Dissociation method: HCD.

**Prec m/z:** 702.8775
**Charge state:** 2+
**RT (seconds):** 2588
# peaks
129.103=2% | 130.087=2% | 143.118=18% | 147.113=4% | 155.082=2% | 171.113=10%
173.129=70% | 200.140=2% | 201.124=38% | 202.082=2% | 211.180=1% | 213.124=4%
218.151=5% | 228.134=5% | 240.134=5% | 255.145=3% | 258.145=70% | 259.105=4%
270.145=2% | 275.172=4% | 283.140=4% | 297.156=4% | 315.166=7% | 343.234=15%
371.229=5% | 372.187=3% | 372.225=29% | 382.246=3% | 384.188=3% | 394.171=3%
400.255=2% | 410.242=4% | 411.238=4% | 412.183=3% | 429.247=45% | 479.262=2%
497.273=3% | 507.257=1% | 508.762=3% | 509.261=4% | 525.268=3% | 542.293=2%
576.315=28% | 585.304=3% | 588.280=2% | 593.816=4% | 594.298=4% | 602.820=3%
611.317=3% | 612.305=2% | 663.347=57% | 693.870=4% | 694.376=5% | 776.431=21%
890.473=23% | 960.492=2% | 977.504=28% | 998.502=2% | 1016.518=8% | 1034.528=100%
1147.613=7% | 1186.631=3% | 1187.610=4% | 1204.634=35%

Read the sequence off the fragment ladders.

From precursor m/z 702.8775 and charge 2+, the neutral mass comes to 1403.740 Da.

Reading the y ions from the C-terminus, with water plus a proton (19.018) as the start:
y1 147.113: +128.095 = K
y2 218.151: +71.038 = A
y3 275.172: +57.021 = G
y4 372.225: +97.053 = P
y5 429.247: +57.022 = G
y6 576.315: +147.068 = F
y7 663.347: +87.032 = S
y8 776.431: +113.084 = L/I
y9 890.473: +114.042 = N
y10 977.504: +87.031 = S
y11 1034.528: +57.024 = G
y12 1147.613: +113.085 = L/I
y13 1204.634: +57.021 = G
What is left from the last y ion to MH+: 200.11 = possibly L/I + S, or T + V

b series from the N-terminal end, starting value H+ (1.007):
b2 201.124: +200.117 = possibly L/I + S, or T + V
b3 258.145: +57.021 = G
b4 371.229: +113.084 = L/I
b? 1187.610: +816.381 = a gap, left open
Last b -> MH+ - H2O (whole peptide): 199.13 = possibly A + K

Putting the steps together: (200.117 Da)GLGSNLSFGPGAK. This is not a full sequence. L stands for leucine or isoleucine, which have the same mass.

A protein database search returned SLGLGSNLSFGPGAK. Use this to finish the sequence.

The gap of 200.117 is SL, calculated 200.116.
The peptide's calculated mass is 1403.741 Da.

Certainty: 99%
Fragment matches: 147.113 is y1, 218.151 is y2, 275.172 is y3, 372.225 is y4, 429.247 is y5, 576.315 is y6, 663.347 is y7, 776.431 is y8, 890.473 is y9, 977.504 is y10, 1034.528 is y11, 1147.613 is y12, 1204.634 is y13, 602.820 is y13^2, 201.124 is b2, 258.145 is b3, 371.229 is b4, 1187.610 is b13, 129.103 is y1-18, 130.087 is y1-17, 200.140 is y2-18, 508.762 is y11-18^2, 1186.631 is y13-18, 593.816 is y13-18^2, 240.134 is b3-18, 410.242 is b5-18, 497.273 is b6-18, 611.317 is b7-18, 612.305 is b7-17, 173.129 is a2, 343.234 is a4, 693.870 is parent-18^2, 143.118 is internal LG-28, 155.082 is internal GP, 171.113 is internal LG, 202.082 is internal SN, 228.134 is internal NL, 259.105 is internal GSN, 283.140 is internal GPGA, 297.156 is internal SNL-18, 315.166 is internal SNL, 372.187 is internal LGSN, 509.261 is y11-18^2 13C, 694.376 is parent-18^2 13C